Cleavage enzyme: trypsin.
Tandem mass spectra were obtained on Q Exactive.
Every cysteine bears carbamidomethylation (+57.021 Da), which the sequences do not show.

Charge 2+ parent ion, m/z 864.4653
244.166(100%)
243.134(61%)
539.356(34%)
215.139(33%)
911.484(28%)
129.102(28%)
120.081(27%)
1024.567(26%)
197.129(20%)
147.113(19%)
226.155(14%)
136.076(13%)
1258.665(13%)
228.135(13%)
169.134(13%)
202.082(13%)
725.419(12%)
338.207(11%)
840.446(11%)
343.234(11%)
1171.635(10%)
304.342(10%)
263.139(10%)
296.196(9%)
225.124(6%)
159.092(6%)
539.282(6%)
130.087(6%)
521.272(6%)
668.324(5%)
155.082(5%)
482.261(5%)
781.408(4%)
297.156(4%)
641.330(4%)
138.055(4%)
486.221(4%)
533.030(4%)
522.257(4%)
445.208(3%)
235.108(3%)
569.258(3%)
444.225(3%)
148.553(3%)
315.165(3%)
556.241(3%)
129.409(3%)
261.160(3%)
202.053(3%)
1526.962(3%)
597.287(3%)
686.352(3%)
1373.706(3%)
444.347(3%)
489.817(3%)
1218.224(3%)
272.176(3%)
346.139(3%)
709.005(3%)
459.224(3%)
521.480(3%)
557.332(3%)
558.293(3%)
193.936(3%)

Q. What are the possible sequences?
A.
1. ELLNSFLADGEPVVPK, probability 0.99

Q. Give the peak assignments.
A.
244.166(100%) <y2+>
243.134(61%) <b2+>
539.356(34%) <y5+>
215.139(33%) <a2+>
911.484(28%) <y9+>
129.102(28%) <y1-H2O+>
120.081(27%) <imm(F)>
1024.567(26%) <y10+>
197.129(20%) <internal PV>
147.113(19%) <y1+>
226.155(14%) <y2-H2O+>
136.076(13%) <?>
1258.665(13%) <y12+>
228.135(13%) <internal LN>
169.134(13%) <internal PV-CO>
202.082(13%) <internal NS>
725.419(12%) <y7+>
338.207(11%) <b3-H2O+>
840.446(11%) <y8+>
343.234(11%) <y3+>
1171.635(10%) <y11+>
304.342(10%) <?>
263.139(10%) <?>
296.196(9%) <internal PVV>
225.124(6%) <b2-H2O+>
159.092(6%) <?>
539.282(6%) <b5-H2O+>
130.087(6%) <y1-NH3+>
521.272(6%) <?>
668.324(5%) <?>
155.082(5%) <?>
482.261(5%) <?>
781.408(4%) <?>
297.156(4%) <internal LNS-H2O>
641.330(4%) <?>
138.055(4%) <?>
486.221(4%) <?>
533.030(4%) <?>
522.257(4%) <?>
445.208(3%) <?>
235.108(3%) <internal SF>
569.258(3%) <?>
444.225(3%) <?>
148.553(3%) <?>
315.165(3%) <internal LNS>
556.241(3%) <?>
129.409(3%) <?>
261.160(3%) <internal FL>
202.053(3%) <?>
1526.962(3%) <?>
597.287(3%) <?>
686.352(3%) <b6-H2O+>
1373.706(3%) <?>
444.347(3%) <?>
489.817(3%) <?>
1218.224(3%) <?>
272.176(3%) <?>
346.139(3%) <?>
709.005(3%) <?>
459.224(3%) <?>
521.480(3%) <?>
557.332(3%) <?>
558.293(3%) <?>
193.936(3%) <?>

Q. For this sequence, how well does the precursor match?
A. Calculated m/z: 864.4644; error: +1.1 ppm.

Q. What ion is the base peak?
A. m/z 244.166 is due to y2+, that is, the last 2 residues (PK), charge 1+.

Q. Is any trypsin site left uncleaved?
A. Missed sites: 0.